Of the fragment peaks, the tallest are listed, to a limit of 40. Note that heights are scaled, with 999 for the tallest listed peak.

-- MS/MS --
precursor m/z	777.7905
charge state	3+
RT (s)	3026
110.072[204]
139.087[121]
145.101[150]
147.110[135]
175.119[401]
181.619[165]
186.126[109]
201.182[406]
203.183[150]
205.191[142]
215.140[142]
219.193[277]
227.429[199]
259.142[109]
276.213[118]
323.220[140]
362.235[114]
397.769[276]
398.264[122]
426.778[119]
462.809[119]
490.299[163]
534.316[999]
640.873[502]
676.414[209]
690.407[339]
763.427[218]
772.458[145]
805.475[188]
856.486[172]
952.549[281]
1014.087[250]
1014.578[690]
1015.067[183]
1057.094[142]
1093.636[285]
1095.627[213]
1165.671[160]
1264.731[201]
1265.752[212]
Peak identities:
- y1, 175.119
- y4, 490.299
- y7, 805.475
- y8, 952.549
- y10, 1165.671
- y11, 1264.731
- b2++, 397.769
- b4++, 534.316
- b6++, 640.873
- b7++, 690.407
- y2-NH3, 259.142
- b10-NH3++, 856.486
- internal TI, 215.140
Shortlist:
  [+304.2054]-K[+304.2054]GTD[+57.0215]VNVFTTILTTR (0.75)
Neutral mass: 2330.350 Da

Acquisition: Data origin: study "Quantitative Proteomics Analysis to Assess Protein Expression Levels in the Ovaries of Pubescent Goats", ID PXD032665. The sample material stems from Capra hircus. Recorded for this sample: strain: Anhui white goat; material: ovary; itraq mix: prepubertal and pubertal ovaries. enzyme=trypsin. Instrument for these spectra: Q Exactive HF.